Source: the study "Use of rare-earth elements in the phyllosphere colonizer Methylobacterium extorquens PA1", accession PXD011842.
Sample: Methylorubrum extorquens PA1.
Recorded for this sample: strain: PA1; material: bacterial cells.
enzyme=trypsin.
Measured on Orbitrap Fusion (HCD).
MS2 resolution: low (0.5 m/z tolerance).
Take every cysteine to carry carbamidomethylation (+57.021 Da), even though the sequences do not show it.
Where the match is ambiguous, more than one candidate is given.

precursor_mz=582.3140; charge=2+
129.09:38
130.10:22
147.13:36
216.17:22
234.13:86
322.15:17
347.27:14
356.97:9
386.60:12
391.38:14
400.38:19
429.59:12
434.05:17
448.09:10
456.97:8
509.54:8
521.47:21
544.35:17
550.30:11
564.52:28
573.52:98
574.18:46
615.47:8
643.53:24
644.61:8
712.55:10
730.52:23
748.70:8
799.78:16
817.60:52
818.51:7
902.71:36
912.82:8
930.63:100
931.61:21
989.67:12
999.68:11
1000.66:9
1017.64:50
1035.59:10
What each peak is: 147.13 -> y1 | 234.13 -> y2 | 347.27 -> y3 | 521.47 -> y5 | 748.70 -> y8 | 544.35 -> b5 | 643.53 -> b6 | 730.52 -> b7 | 817.60 -> b8 | 930.63 -> b9 | 1017.64 -> b10 | 509.54 -> b10²⁺ | 216.17 -> y2-H2O | 712.55 -> b7-H2O | 999.68 -> b10-H2O | 129.09 -> a1 | 615.47 -> a6 | 989.67 -> y10-H2O or a10 | 573.52 -> parent-H2O²⁺ | 644.61 -> b6 M+1 | 818.51 -> b8 M+1 | 931.61 -> b9 M+1
First choice: RMQGAVSSLSK
Match probability: 0.99
Other contenders: none found
Modifications: none | Formula: C47H86N16O16S | Calculated monoisotopic mass: 1162.6128 Da | Share of listed intensity explained: 69% | From protein: Ribosome-recycling factor (frr, A9W4H6) | Protein positions: 14-24 | Precursor neutral mass: 1162.613 Da | Order not fixed by the main ion series: R1-Q3, G4-A5